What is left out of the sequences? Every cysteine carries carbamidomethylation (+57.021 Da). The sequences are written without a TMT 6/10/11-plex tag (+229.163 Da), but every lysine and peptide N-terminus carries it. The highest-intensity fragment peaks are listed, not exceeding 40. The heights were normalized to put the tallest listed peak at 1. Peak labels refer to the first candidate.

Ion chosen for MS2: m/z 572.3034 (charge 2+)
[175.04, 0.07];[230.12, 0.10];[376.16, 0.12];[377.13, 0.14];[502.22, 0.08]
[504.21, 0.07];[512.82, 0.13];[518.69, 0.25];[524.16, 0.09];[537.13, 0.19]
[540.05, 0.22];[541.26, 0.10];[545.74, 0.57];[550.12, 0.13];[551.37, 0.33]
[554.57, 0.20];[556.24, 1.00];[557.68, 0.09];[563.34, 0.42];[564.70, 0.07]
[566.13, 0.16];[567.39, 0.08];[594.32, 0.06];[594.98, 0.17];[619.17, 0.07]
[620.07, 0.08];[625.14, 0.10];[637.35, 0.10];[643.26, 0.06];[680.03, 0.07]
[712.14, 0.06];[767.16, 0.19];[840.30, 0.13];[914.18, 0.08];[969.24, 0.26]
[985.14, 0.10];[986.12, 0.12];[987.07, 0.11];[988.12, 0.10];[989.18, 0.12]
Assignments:
175.04 y1 +R
620.07 y5
767.16 y6 +F
377.13 b1 +F
524.16 b2 +F
625.14 b3 +T
712.14 b4 +S
840.30 b5 +Q
969.24 b6 +E
563.34 parent-H2O^2+
Assignment: FFTSQER
Confidence: 98%
Other candidates: none
Modified residues: only the fixed ones | Elemental formula: C49[13C]4H79N12[15N]O15 | Calculated monoisotopic mass: 1142.5923 Da | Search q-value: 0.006 | Source protein: Anoctamin-8 (Ano8, Q6PB70) | Residues the ladder does not order: none

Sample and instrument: The specimen is from Mus musculus. Protease for the digest: trypsin. Fragmentation type: CID. MS2 resolution: low (0.5 m/z tolerance).